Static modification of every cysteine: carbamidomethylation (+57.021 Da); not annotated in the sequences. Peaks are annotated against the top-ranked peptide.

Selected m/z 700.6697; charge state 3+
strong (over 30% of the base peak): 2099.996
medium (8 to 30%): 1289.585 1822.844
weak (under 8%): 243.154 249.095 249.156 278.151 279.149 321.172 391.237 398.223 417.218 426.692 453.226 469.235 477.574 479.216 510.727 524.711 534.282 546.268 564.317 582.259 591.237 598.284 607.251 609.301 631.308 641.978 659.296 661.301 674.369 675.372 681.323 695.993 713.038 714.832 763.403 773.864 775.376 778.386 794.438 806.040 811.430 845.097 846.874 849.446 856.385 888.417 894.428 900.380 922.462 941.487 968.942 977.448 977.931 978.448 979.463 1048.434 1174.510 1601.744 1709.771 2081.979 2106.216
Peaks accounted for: 278.15 y2; 391.24 y3; 674.37 y5; 811.43 y6; 1601.74 y12; 659.30 b5; 1048.43 b8; 524.71 b8^2; 1289.59 b10; 1709.77 b13; 1822.84 b14; 977.45 b15^2; 922.46 y7-NH3; 598.28 y9-NH3^2; 846.87 b13-NH3^2; 968.94 b15-NH3^2; 243.15 a2; 2100.00 precursor; 534.28 internal HPWL
Peptide: NRLDCTQCLQHPWLMK
ID confidence: 99%
Lower-ranked matches: none in contention
Modifications: only the fixed ones; Elemental formula: C89H142N28O25S3; Mass error: +0.5 ppm; Matched intensity: 61%; Bond coverage: 8 of 15; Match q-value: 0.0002; Protein: Myosin light chain kinase, smooth muscle (MYLK, Q15746)

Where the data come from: Taxon: Homo sapiens. The proteins underwent trypsin digestion. The experiment used timsTOF Pro as its mass spectrometer. The software merged each recognised isotope cluster into one peak at charge 1.